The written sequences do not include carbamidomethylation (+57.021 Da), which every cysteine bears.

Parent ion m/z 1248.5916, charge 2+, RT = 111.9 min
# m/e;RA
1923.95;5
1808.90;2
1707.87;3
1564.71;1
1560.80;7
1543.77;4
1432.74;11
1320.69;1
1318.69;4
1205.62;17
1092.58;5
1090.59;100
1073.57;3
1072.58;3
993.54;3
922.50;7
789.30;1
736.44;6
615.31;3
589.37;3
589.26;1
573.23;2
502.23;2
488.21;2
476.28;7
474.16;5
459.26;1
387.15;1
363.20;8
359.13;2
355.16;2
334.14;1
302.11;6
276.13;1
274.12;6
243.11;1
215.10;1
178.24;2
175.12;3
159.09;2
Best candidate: DWGDVDTFQNLDPAGEFIISTR
Confidence in the match: 0.99
Elemental formula: C111H162N28O38
Monoisotopic mass: 2495.1605 Da
Precursor mass error: +3.3 ppm
Share of listed intensity explained: 95%
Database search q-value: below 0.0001
Measured neutral mass: 2495.169 Da
Order not fixed by the main ion series: D1-W2, G15-E16, S20-T21
Assignments: 175.12: y_1 | 363.20: y_3 | 476.28: y_4 | 589.37: y_5 | 736.44: y_6 | 922.50: y_8 | 993.54: y_9 | 1090.59: y_10 | 1205.62: y_11 | 1318.69: y_12 | 1432.74: y_13 | 1560.80: y_14 | 1707.87: y_15 | 1808.90: y_16 | 1923.95: y_17 | 302.11: b_2 | 359.13: b_3 | 474.16: b_4 | 573.23: b_5 | 789.30: b_7 | 459.26: y_4-NH3 | 1072.58: y_10-H2O | 1073.57: y_10-NH3 | 1543.77: y_14-NH3 | 274.12: a_2 | 215.10: int(DV) | 243.11: int(QN) | 276.13: int(FQ) | 334.14: int(GEF) | 355.16: int(PAGE) | 387.15: int(GDVD) | 502.23: int(PAGEF) | 615.31: int(PAGEFI)

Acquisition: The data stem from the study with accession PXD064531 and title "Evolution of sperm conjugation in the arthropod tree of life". Conditions of this sample: organism: Cuerna striata; material: spermatostyles (pooled from several males); extract: SDS-PAGE gel slice, in-gel tryptic digest; fraction: gel slice 3. Protein digestion was performed with trypsin. MS/MS acquired on Orbitrap Fusion Lumos.